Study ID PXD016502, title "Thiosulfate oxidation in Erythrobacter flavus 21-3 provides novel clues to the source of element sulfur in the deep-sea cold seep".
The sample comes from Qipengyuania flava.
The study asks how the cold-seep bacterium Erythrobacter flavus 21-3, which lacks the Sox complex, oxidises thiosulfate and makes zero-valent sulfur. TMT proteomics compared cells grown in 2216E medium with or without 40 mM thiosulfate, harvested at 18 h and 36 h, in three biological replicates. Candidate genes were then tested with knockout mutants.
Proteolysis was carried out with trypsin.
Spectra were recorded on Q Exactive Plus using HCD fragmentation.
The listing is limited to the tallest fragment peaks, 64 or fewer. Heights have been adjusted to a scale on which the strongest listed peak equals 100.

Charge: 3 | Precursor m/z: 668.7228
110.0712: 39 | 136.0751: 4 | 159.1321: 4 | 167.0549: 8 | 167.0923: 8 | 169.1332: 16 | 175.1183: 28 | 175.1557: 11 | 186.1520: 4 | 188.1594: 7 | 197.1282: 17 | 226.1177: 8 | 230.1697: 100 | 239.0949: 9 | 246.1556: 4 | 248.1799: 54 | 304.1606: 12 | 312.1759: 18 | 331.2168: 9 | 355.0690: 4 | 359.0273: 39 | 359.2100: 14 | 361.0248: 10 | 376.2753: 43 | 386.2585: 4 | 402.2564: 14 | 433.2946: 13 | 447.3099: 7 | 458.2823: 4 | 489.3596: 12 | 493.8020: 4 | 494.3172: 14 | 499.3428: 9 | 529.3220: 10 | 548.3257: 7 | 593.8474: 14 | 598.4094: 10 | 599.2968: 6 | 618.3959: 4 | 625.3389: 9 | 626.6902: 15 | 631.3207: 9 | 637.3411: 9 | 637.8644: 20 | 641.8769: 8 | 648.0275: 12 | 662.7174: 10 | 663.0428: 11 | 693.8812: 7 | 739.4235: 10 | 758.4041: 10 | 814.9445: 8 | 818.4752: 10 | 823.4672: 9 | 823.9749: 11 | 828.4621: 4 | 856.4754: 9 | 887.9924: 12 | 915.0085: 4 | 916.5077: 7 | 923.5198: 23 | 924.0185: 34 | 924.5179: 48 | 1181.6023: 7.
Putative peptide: [TMT6plex]-EGVNK[TMT6plex]AEAEEIK[TMT6plex]
Confidence in the match: 99%
Chemical formula: C79[13C]12H153N18[15N]3O28; Calculated mass: 2003.1508 Da; Error: -2.1 ppm; Explained intensity: 31%; Residues the ladder does not order: G2-K5, A8-E9
Annotation:
110.0712: 39 n/a | 136.0751: 4 n/a | 159.1321: 4 n/a | 167.0549: 8 n/a | 167.0923: 8 n/a | 169.1332: 16 n/a | 175.1183: 28 n/a | 175.1557: 11 n/a | 186.1520: 4 n/a | 188.1594: 7 n/a | 197.1282: 17 n/a | 226.1177: 8 n/a | 230.1697: 100 cleaved tag | 239.0949: 9 n/a | 246.1556: 4 n/a | 248.1799: 54 n/a | 304.1606: 12 n/a | 312.1759: 18 n/a | 331.2168: 9 a1 | 355.0690: 4 n/a | 359.0273: 39 n/a | 359.2100: 14 b1 | 361.0248: 10 n/a | 376.2753: 43 y1 | 386.2585: 4 n/a | 402.2564: 14 n/a | 433.2946: 13 n/a | 447.3099: 7 n/a | 458.2823: 4 n/a | 489.3596: 12 y2 | 493.8020: 4 b5(2+) | 494.3172: 14 n/a | 499.3428: 9 n/a | 529.3220: 10 b6(2+) | 548.3257: 7 n/a | 593.8474: 14 b7(2+) | 598.4094: 10 n/a | 599.2968: 6 n/a | 618.3959: 4 y3 | 625.3389: 9 n/a | 626.6902: 15 n/a | 631.3207: 9 n/a | 637.3411: 9 n/a | 637.8644: 20 n/a | 641.8769: 8 n/a | 648.0275: 12 n/a | 662.7174: 10 precursor-H2O(3+) | 663.0428: 11 precursor-NH3(3+) | 693.8812: 7 b9(2+) | 739.4235: 10 n/a | 758.4041: 10 b10(2+) | 814.9445: 8 b11(2+) | 818.4752: 10 y5 | 823.4672: 9 y11(2+) | 823.9749: 11 y11(2+) iso1 | 828.4621: 4 n/a | 856.4754: 9 n/a | 887.9924: 12 n/a | 915.0085: 4 n/a | 916.5077: 7 n/a | 923.5198: 23 n/a | 924.0185: 34 n/a | 924.5179: 48 n/a | 1181.6023: 7 n/a.